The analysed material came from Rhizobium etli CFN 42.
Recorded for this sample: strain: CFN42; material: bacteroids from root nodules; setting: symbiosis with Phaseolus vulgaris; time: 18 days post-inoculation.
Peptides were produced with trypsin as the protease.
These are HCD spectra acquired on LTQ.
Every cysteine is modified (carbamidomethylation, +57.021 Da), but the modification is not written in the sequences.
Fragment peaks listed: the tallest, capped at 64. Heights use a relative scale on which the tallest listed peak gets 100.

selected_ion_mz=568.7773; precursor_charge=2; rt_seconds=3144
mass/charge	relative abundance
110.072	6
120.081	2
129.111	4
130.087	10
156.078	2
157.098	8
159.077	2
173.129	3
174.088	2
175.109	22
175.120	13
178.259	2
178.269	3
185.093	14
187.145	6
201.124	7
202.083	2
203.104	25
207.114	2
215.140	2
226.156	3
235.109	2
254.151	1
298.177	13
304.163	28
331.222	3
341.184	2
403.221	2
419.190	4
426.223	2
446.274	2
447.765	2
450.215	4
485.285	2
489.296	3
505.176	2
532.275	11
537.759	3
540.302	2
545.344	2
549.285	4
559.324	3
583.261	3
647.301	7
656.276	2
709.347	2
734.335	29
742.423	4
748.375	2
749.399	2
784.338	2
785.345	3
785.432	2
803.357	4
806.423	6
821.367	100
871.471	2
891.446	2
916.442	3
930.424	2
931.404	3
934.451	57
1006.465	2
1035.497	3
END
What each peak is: 175.120 y1+ +R, 304.163 y2+ +E, 419.190 y3+ +D, 532.275 y4+ +I, 647.301 y5+ +D, 734.335 y6+ +S, 821.367 y7+ +S, 934.451 y8+ +I, 1035.497 y9+ +T, 203.104 b2+ +TT, 403.221 b4+ +IS, 803.357 y7-H2O+, 916.442 y8-H2O+, 185.093 b2-H2O+, 298.177 b3-H2O+, 175.109 a2+, 173.129 internal-IS-CO, 187.145 internal-TI-CO, 201.124 internal-IS, 215.140 internal-TI
Rank 1: TTISSDIDER
Probability: 99%
Modifications: none
Molecular formula: C45H77N13O21
Calculated monoisotopic mass: 1135.5357 Da
Mass error: +3.8 ppm
Cleavages seen: 9 of 9
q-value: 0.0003
Protein match: Beta-D-glucoside glucohydrolase (RHE_PD00043, Q8KKX3)
Species: Rhizobium etli
Observed mass: 1135.540 Da
Order taken from the database: none